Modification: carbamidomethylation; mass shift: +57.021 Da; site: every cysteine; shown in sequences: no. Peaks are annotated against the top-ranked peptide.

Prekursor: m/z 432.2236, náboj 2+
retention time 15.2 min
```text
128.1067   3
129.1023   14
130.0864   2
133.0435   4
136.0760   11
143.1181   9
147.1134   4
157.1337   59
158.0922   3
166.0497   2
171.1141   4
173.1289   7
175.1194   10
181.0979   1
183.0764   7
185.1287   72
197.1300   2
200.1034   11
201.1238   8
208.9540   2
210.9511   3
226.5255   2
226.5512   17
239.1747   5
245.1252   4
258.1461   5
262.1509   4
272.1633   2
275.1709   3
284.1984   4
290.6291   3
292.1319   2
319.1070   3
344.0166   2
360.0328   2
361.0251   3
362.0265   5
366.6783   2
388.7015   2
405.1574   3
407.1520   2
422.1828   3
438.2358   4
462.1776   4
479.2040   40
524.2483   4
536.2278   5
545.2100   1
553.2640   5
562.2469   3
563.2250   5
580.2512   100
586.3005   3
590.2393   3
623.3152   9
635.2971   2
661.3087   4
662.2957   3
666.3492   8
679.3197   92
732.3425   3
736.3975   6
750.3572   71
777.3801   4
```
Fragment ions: 175.1194 y1 +R | 262.1509 y2 +S | 422.1828 y3 +C | 479.2040 y4 +G | 580.2512 y5 +T | 290.6291 y5^2+ | 679.3197 y6 +V | 750.3572 y7 +A | 185.1287 b2 +IA | 284.1984 b3 +V | 158.0922 y1-NH3 | 245.1252 y2-NH3 | 405.1574 y3-NH3 | 462.1776 y4-NH3 | 563.2250 y5-NH3 | 661.3087 y6-H2O | 662.2957 y6-NH3 | 732.3425 y7-H2O | 366.6783 y7-H2O^2+ | 157.1337 a2 | 143.1181 AV-CO internal | 171.1141 AV internal | 173.1289 VT-CO internal | 201.1238 VT internal | 258.1461 VTG internal | 272.1633 AVT internal | 319.1070 TGC internal | 133.0435 C(cam) immonium
Top hit: IAVTGCSR, probability 0.99
Mods: only the fixed ones
Chemical formula: C34H62N12O12S
Theoretical neutral mass: 862.4331 Da
Precursor error: -0.5 ppm
Backbone bonds with an ion: 7 of 7
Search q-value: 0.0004
Observed mass: 862.433 Da
Residues whose order the peaks leave open: none

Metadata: The sample analysed here came from Fomitopsis pinicola. Digestion: trypsin. What were the spectra measured on? Orbitrap Exploris 480.